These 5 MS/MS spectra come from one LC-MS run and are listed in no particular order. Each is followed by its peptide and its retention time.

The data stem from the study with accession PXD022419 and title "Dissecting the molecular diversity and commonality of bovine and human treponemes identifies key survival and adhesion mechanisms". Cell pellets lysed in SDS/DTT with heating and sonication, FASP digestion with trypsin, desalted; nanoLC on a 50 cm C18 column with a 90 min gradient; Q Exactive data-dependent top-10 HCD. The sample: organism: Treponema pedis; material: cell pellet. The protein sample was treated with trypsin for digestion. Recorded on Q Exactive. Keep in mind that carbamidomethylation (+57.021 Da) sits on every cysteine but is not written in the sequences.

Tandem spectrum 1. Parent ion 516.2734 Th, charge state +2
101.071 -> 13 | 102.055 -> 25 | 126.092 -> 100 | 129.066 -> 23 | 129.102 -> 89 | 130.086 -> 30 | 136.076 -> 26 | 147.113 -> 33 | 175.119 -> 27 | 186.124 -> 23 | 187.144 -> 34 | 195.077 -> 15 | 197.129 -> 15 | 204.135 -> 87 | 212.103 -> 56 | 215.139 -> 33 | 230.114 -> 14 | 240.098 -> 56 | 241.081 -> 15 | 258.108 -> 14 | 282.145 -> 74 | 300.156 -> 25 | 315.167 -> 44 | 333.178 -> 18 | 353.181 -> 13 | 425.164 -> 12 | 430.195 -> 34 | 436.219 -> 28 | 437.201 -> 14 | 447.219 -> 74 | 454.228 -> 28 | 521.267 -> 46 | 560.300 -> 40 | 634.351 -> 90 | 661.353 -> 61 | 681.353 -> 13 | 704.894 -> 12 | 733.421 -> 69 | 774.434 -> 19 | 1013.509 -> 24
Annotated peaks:
- 147.113: y1
- 204.135: y2
- 333.178: y3
- 447.219: y4
- 560.300: y5
- 661.353: y6
- 774.434: y7
- 258.108: b2
- 129.102: y1-H2O
- 130.086: y1-NH3
- 186.124: y2-H2O
- 315.167: y3-H2O
- 430.195: y4-NH3
- 240.098: b2-H2O
- 241.081: b2-NH3
- 353.181: b3-H2O
- 454.228: b4-H2O
- 681.353: b6-H2O
- 101.071: a1
- 230.114: a2
- 187.144: IT-CO internal
- 197.129: IT-H2O internal
- 215.139: IT internal
- 102.055: imm E
Possible identities:
* QEITINEGK | 99%
Recorded at 24.6 min

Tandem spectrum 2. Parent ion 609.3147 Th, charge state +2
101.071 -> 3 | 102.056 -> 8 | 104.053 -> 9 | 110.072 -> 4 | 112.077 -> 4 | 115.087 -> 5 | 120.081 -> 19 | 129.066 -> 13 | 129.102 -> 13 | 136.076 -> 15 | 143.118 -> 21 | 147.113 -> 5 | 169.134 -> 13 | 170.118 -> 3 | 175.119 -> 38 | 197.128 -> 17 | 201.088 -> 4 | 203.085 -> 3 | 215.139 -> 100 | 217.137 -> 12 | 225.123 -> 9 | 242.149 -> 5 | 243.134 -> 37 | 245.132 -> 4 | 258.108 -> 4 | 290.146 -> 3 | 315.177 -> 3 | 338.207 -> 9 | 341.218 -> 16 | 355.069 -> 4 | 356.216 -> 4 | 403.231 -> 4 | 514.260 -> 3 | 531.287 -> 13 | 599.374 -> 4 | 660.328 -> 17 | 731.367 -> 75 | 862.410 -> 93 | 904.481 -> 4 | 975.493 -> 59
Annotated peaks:
- 175.119: y1
- 290.146: y2
- 403.231: y3
- 531.287: y4
- 660.328: y5
- 731.367: y6
- 862.410: y7
- 975.493: y8
- 243.134: b2
- 356.216: b3
- 514.260: y4-NH3
- 225.123: b2-H2O
- 338.207: b3-H2O
- 102.056: a1
- 215.139: a2
- 201.088: AE internal
- 203.085: MA internal
- 217.137: IM-CO internal
- 242.149: QL internal
- 245.132: IM internal
- 258.108: EQ internal
- 101.071: imm Q
- 104.053: imm M
Possible identities:
* EIIMAEQLDR | 99%
Recorded at 42.2 min

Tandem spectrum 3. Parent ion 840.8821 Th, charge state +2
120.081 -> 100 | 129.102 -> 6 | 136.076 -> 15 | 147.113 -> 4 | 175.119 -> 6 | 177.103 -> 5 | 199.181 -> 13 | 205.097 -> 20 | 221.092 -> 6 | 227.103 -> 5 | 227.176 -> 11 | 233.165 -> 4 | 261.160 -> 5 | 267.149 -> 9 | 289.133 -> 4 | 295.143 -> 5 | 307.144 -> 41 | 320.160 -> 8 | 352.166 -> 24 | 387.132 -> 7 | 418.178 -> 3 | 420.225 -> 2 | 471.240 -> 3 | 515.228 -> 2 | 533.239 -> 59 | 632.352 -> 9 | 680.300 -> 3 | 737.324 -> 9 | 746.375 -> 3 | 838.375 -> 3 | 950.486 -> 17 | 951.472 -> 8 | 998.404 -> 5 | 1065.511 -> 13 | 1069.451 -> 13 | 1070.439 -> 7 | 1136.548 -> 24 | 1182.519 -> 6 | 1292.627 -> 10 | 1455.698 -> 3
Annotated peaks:
- 147.113: y1
- 307.144: y2
- 533.239: y4
- 680.300: y5
- 737.324: y6
- 838.375: y7
- 998.404: y8
- 1069.451: y9
- 1182.519: y10
- 205.097: b2
- 352.166: b3
- 129.102: y1-H2O
- 289.133: y2-H2O
- 418.178: y3-H2O
- 515.228: y4-H2O
- 177.103: a2
- 227.103: PE internal
- 233.165: FL-CO internal
- 261.160: FL internal
- 267.149: FF-CO internal
- 295.143: FF internal
- 387.132: PEC internal
- 120.081: imm F
Possible identities:
* FGFFLACTGFPECK | 99%
Recorded at 65.8 min

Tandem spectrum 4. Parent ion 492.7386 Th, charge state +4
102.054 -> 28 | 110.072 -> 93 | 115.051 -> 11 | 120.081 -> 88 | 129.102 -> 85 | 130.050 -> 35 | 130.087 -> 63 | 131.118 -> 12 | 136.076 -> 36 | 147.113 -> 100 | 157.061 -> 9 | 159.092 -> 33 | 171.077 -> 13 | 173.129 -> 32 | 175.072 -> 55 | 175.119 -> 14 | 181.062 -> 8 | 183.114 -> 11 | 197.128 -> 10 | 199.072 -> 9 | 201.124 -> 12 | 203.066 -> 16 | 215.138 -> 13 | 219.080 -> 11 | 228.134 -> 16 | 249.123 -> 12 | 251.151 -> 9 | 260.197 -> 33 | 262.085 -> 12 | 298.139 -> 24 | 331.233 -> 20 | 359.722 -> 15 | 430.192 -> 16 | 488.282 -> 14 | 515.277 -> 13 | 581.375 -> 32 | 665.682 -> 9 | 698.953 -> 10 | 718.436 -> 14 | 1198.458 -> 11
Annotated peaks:
- 147.113: y1
- 260.197: y2
- 331.233: y3
- 581.375: y5
- 718.436: y6
- 359.722: y6^2+
- 488.282: y8^2+
- 203.066: b2
- 430.192: b4
- 129.102: y1-H2O
- 130.087: y1-NH3
- 298.139: b3-H2O
- 175.072: a2
- 173.129: SL-CO internal
- 183.114: SL-H2O internal
- 201.124: SL internal
- 219.080: M[Oxidation]A internal
- 228.134: LN internal
- 251.151: HI internal
- 262.085: NM[Oxidation] internal
- 102.054: imm E
- 110.072: imm H
- 159.092: imm W
Possible identities:
* DSLNM[Oxidation]ADTEAWHHIAIK | 99%
Recorded at 41.5 min

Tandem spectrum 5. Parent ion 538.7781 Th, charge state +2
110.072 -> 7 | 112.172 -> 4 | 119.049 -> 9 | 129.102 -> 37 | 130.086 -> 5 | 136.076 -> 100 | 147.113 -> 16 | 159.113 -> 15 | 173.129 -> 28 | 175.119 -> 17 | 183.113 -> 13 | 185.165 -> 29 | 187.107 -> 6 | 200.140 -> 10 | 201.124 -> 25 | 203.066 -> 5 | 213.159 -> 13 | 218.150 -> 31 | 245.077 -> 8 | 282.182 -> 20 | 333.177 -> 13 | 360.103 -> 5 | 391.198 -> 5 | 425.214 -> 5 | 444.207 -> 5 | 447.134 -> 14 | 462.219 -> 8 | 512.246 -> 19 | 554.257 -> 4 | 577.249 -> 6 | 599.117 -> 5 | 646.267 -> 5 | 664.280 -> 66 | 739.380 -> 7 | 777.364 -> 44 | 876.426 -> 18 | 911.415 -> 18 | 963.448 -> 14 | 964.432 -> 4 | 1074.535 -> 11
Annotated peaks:
- 147.113: y1
- 218.150: y2
- 333.177: y3
- 462.219: y4
- 577.249: y5
- 664.280: y6
- 777.364: y7
- 876.426: y8
- 201.124: b2
- 129.102: y1-H2O
- 130.086: y1-NH3
- 200.140: y2-H2O
- 444.207: y4-H2O
- 646.267: y6-H2O
- 183.113: b2-H2O
- 282.182: b3-H2O
- 173.129: a2
- 159.113: SV-CO internal
- 185.165: VI-CO internal
- 187.107: SV internal
- 203.066: SD internal
- 213.159: VI internal
- 245.077: DE internal
- 360.103: DED internal
- 447.134: SDED internal
Possible identities:
* LSVISDEDAK | 99%
Recorded at 29.5 min